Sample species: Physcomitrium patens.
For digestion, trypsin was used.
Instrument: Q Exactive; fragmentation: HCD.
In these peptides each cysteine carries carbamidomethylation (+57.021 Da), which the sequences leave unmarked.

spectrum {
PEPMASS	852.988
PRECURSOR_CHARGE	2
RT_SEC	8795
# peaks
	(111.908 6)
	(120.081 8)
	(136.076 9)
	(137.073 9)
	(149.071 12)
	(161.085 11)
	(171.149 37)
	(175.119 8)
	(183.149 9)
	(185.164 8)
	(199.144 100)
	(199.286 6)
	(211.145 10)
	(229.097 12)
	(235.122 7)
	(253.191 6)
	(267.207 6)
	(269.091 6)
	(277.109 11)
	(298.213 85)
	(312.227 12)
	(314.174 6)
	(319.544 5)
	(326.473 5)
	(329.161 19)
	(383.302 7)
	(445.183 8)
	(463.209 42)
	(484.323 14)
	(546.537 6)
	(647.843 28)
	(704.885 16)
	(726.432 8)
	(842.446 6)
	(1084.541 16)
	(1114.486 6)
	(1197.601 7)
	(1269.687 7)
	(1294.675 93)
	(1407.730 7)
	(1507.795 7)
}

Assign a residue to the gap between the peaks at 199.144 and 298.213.
The gap comes to 99.069. The residue that fits is valine (V), residue mass 99.068.

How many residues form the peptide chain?
Residue count: 15.

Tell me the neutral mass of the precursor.
In daltons, 1703.961, from (m/z − 1.00728) × 2.

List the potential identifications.
- VVVLPLNEDNQPVLR (confident)

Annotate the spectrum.
  171.149 a2
  175.119 y1
  183.149 int(LP-CO)
  199.144 b2
  211.145 int(LP)
  298.213 b3
  312.227 int(VVL)
  484.323 y4
  647.843 y11 2+
  726.432 y6
  1084.541 y9
  1294.675 y11

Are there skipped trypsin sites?
Missed sites: 0.

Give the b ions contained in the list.
b2 and b3.